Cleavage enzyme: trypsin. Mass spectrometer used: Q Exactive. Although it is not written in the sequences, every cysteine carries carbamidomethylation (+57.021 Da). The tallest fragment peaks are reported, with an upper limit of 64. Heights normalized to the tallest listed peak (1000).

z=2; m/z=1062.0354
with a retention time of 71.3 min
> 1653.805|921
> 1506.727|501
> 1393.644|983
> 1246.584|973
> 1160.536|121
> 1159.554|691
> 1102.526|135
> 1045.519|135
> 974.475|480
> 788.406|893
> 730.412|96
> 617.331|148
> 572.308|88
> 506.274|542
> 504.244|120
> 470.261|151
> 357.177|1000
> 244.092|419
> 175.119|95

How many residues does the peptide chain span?
It has 20 residues.

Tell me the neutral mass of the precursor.
2122.056 Da, calculated as (m/z − 1.00728) × 2.

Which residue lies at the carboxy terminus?
Arginine (R).

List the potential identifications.
NELIFLFSGGAGEPANPAYR
Confidence: very strong, 99%

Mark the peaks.
175.119: y1
244.092: b2
357.177: b3
470.261: b4
506.274: y4
617.331: b5
730.412: b6
788.406: y7
974.475: y9
1045.519: y10
1102.526: y11
1159.554: y12
1246.584: y13
1393.644: y14
1506.727: y15
1653.805: y16

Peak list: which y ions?
y1, y4, y7, y9, y10, y11, y12, y13, y14, y15 and y16.